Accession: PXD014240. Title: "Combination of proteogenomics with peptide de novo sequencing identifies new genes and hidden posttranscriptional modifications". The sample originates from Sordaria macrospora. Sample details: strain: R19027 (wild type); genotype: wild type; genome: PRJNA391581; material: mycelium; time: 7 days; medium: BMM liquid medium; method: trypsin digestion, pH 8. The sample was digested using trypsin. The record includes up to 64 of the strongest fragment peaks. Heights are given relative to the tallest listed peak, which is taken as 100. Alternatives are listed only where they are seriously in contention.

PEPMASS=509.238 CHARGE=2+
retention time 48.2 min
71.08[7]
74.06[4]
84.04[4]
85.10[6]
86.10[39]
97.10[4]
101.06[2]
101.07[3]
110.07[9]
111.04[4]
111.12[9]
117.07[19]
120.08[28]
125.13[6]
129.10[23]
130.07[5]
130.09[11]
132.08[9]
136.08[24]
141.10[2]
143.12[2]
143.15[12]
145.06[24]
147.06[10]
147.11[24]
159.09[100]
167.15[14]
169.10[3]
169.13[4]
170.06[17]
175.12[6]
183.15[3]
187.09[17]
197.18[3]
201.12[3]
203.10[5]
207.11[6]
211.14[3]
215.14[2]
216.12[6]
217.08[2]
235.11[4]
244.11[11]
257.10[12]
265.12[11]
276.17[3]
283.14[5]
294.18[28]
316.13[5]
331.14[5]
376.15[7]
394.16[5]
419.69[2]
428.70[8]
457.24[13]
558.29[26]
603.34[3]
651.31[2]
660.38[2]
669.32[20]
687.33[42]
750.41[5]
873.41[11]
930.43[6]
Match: SGWETYFK
Match confidence: near certain
Mods: none | Monoisotopic mass: 1016.4603 Da | Share of listed intensity explained: 64% | Backbone bonds with an ion: 7 of 7 | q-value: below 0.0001 | Source protein: Glucose-methanol-choline oxidoreductase N-terminal domain-containing protein (SMACR_06860, A0A8S8Z9Q7) | Neutral mass: 1016.461 Da | Order not fixed by the main ion series: none
Peak assignments: [(147.11, "y1 +K"), (294.18, "y2 +F"), (457.24, "y3 +Y"), (558.29, "y4 +T"), (687.33, "y5 +E"), (873.41, "y6 +W"), (930.43, "y7 +G"), (145.06, "b2 +SG"), (331.14, "b3 +W"), (129.10, "y1-18"), (130.09, "y1-17"), (276.17, "y2-18"), (669.32, "y5-18"), (428.70, "y6-17^2"), (117.07, "a2"), (244.11, "int(GW)"), (265.12, "int(TY)"), (316.13, "int(WE)"), (376.15, "int(ETY-18)"), (394.16, "int(ETY)"), (74.06, "imm T"), (84.04, "imm E-18"), (120.08, "imm F"), (136.08, "imm Y"), (159.09, "imm W")]